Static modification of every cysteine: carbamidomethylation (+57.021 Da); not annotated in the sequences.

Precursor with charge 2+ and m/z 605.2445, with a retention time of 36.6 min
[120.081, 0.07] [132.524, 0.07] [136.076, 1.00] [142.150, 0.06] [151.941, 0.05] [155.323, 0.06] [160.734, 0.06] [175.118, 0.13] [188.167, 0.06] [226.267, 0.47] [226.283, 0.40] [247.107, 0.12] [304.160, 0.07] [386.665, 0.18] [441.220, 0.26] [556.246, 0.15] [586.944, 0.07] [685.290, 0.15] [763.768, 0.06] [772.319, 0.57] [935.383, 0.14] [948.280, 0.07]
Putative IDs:
#1 [-17.0265]-QYYSEDHER, 0.99
PTMs: cyclisation to pyroglutamate on the N-terminus
Molecular formula: C52H68N14O20
Error: +0.8 ppm
Intensity explained: 65%
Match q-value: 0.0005
Source protein: 2-oxoglutarate dehydrogenase, mitochondrial (CHLRE_12g537200v5, A0A2K3D581)
Organism: Chlamydomonas reinhardtii
Measured neutral mass: 1208.474 Da
Order not shown by the fragments: Q1-Y2
Interpreted peaks:
[120.081, 0.07][?] [132.524, 0.07][?] [136.076, 1.00][imm(Y)] [142.150, 0.06][?] [151.941, 0.05][?] [155.323, 0.06][?] [160.734, 0.06][?] [175.118, 0.13][y1] [188.167, 0.06][?] [226.267, 0.47][?] [226.283, 0.40][?] [247.107, 0.12][a2] [304.160, 0.07][y2] [386.665, 0.18][y6(2+)] [441.220, 0.26][y3] [556.246, 0.15][y4] [586.944, 0.07][?] [685.290, 0.15][y5] [763.768, 0.06][?] [772.319, 0.57][y6] [935.383, 0.14][y7] [948.280, 0.07][?]

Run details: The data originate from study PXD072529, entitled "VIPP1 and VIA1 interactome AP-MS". Species listed for the study: Synechocystis sp. PCC 6803 and Chlamydomonas reinhardtii. Sample conditions: extract: co-immunoprecipitation eluate, in-gel trypsin digest. For digestion, trypsin was used. Fragmentation: HCD.